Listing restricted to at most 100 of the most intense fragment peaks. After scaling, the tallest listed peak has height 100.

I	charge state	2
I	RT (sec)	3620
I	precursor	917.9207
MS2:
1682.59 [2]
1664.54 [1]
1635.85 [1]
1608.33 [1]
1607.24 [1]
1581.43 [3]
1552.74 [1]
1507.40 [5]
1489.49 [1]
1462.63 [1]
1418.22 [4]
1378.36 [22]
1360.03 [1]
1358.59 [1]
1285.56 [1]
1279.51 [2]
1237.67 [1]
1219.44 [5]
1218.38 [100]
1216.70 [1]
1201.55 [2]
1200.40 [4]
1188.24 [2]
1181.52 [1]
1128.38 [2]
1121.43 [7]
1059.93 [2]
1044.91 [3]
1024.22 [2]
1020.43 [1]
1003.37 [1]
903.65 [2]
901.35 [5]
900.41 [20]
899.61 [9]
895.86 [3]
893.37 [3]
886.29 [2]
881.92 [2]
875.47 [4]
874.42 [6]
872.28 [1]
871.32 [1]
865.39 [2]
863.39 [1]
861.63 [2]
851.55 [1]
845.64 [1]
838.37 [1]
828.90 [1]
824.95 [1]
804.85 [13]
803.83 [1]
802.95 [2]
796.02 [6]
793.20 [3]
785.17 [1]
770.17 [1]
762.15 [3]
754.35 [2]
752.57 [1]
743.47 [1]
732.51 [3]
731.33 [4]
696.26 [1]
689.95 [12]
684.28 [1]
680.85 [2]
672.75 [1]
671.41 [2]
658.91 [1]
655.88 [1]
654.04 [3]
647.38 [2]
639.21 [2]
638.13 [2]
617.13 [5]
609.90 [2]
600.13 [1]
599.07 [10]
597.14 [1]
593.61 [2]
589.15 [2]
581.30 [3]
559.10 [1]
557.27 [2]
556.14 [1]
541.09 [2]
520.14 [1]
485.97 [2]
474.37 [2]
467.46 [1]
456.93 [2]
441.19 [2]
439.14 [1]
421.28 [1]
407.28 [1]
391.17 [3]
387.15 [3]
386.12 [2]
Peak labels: y5 at 647.38 | y6 at 762.15 | y7 at 893.37 | y8 at 1024.22 | y9 at 1121.43 | y10 at 1218.38 | y11 at 1378.36 | y11^2+ at 689.95 | y12 at 1507.40 | y13^2+ at 804.85 | b5 at 617.13 | b13 at 1581.43 | y10-H2O at 1200.40 | b5-H2O at 599.07 | b7-H2O at 793.20 | a5 at 589.15 | b5-H2O isotope at 600.13 | y10-H2O isotope at 1201.55 | y10 isotope at 1219.44
Candidate: LLTEC[+57.0215]PPMMDTEYTK[+6.0201], probability 99%
Mass error: -1.4 ppm
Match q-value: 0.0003
Protein: Exportin-2 (Cse1l, Q9ERK4)
Location: 849-863
Taxon: Mus musculus
Stretches of unproven order: T11-Y13, T14-K15

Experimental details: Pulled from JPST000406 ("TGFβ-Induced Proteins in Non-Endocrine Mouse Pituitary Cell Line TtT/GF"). Species: Mus musculus. Sample details: strain: TtT/GF; material: cultured cells; silac mix: vehicle (light) and TGFβ (heavy); fraction: fraction 2. Protease for the digest: trypsin. Run on LTQ Orbitrap. Expect fragment mass errors of up to 0.5 m/z.